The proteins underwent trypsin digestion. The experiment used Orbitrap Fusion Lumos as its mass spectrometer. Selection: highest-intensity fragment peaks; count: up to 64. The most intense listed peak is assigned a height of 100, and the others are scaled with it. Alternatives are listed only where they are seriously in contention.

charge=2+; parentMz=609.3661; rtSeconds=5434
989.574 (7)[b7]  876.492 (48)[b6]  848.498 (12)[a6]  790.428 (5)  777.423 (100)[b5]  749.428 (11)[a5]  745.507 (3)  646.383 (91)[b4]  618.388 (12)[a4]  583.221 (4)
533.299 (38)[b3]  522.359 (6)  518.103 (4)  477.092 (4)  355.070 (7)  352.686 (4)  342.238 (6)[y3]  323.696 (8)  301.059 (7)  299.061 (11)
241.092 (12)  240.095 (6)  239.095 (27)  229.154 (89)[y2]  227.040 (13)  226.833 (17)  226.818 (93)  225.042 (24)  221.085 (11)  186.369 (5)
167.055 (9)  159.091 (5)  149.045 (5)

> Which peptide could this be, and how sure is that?
(+304.21)-GGNLMVLPL
Est. probability: 0.99
Next best: none found

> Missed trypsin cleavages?
Count: 0.

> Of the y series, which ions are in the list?
y2 and y3.

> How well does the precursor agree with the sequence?
m/z (calc) = 609.3660; error = +0.2 ppm.

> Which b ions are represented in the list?
b3, b4, b5, b6 and b7.